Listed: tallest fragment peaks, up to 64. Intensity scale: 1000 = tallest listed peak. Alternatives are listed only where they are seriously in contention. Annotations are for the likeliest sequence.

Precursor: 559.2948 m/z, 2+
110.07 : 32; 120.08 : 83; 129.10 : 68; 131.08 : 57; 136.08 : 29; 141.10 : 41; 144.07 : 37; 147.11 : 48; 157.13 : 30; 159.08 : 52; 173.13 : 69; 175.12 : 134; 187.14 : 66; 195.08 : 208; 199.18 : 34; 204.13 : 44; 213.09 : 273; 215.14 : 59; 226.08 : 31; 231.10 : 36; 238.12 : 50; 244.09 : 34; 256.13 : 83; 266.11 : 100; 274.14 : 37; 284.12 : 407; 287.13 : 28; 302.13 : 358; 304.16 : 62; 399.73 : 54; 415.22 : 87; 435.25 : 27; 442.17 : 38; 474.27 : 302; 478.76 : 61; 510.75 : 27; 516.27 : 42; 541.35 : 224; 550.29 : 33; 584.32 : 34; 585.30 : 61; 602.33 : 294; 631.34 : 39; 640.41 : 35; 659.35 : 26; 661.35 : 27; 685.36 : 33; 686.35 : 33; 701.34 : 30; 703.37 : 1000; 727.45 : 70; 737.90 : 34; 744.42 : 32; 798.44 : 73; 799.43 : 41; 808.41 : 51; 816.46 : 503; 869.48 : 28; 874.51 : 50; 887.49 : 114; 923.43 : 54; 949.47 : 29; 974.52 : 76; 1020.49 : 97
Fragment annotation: 131.08 (internal SA-28) | 144.07 (b1) | 159.08 (internal SA) | 175.12 (y1) | 187.14 (internal LT-28) | 213.09 (b2-18) | 215.14 (internal LT) | 231.10 (b2) | 274.14 (a3) | 284.12 (b3-18) | 287.13 (y2-17) | 302.13 (b3) | 304.16 (y2) | 399.73 (y7-18(2+)) | 415.22 (b4) | 435.25 (y8-18(2+)) | 474.27 (y4) | 478.76 (y9-18(2+)) | 516.27 (b5) | 550.29 (parent-18(2+)) | 584.32 (y5-18) | 585.30 (y5-17) | 602.33 (y5) | 685.36 (y6-18) | 686.35 (y6-17) | 701.34 (b7) | 703.37 (y6) | 798.44 (y7-18) | 799.43 (y7-17) | 816.46 (y7) | 869.48 (y8-18) | 887.49 (y8) | 974.52 (y9)
Proposed peptide: [Acetyl]-TSALTQGLER
Assignment confidence: secure, 99%
Mods: acetylation on the N-terminus | Chemical formula: C46H80N14O18 | Theoretical neutral mass: 1116.5775 Da | Precursor error: -2.2 ppm | Share of listed intensity explained: 71% | Taxon: Homo sapiens

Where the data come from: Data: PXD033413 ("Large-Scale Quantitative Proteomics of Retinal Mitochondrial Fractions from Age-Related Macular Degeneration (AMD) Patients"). The analysed material came from Homo sapiens. The sample: material: retinal pigment epithelium, organelle-enriched fraction; clinical group: no AMD (Minnesota Grading System stage 1). The protein sample was treated with trypsin for digestion. Spectra were acquired on Orbitrap Fusion Lumos.